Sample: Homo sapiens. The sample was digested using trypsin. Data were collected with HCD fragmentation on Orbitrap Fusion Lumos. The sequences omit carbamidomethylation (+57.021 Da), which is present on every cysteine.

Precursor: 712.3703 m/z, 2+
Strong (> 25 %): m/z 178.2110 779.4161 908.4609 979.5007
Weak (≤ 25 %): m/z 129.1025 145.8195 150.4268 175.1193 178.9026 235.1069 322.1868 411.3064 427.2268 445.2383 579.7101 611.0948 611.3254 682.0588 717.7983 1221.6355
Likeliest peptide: TTK(gg)AESAWLFR [very strong, 99%]
Elemental formula: C64H98N18O19 | Calculated mass: 1422.7256 Da | Mass error: +0.3 ppm | Matched intensity: 64% | Cleavages seen: 6 of 10 | From protein: Sodium/hydrogen exchanger 6 (SLC9A6, Q92581) | Location: 558-568 | Species: Homo sapiens | Precursor neutral mass: 1422.726 Da | Order taken from the database: S6-L9
Ion assignments: 175.1193: y1; 322.1868: y2; 427.2268: b3-H2O; 445.2383: b3; 611.3254: y9²⁺; 779.4161: y6; 908.4609: y7; 979.5007: y8; 1221.6355: y9